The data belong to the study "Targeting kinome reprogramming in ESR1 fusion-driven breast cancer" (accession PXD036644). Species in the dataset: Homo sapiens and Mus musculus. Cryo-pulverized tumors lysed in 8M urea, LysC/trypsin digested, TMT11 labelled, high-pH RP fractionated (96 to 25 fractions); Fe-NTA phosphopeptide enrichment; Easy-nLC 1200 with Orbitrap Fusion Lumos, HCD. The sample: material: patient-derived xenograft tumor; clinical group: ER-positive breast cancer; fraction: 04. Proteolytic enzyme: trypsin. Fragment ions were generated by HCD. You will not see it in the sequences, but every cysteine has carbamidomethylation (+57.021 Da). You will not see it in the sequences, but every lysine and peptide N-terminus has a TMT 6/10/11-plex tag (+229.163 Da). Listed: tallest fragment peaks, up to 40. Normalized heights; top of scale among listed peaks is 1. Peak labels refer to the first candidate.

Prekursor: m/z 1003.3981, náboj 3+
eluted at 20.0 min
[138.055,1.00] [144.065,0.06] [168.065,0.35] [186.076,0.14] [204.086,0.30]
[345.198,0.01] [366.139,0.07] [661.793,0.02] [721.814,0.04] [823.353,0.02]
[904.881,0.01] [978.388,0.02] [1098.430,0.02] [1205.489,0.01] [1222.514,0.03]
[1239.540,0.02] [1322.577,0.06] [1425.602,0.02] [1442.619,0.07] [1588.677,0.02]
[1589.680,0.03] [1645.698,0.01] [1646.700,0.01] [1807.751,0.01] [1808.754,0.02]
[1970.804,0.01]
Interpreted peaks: nothing assigned
Hits: none found
Neutral mass: 3007.172 Da